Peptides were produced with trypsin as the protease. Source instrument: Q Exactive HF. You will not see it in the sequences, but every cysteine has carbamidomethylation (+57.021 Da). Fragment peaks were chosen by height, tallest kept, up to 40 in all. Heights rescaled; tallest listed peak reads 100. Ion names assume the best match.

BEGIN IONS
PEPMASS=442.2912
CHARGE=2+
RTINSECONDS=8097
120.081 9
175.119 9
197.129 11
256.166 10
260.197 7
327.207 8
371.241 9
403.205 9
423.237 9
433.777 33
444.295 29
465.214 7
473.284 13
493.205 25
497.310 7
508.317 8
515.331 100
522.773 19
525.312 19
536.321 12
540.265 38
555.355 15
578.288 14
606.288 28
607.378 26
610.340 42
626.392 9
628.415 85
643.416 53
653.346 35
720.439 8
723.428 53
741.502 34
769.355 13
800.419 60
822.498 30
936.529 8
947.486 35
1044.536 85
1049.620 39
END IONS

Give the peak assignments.
  175.12 y1
  444.30 y4
  515.33 y5
  628.42 y6
  741.50 y7
  256.17 b3
  433.78 precursor-NH3 2+

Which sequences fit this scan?
- AALLALVGR, probability 99%

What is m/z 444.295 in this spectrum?
mz=444.295; ion=y4; description=the last 4 residues (LVGR), charge 1+

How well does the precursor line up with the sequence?
With a calculated m/z of 442.2898, the error comes to +3.1 ppm.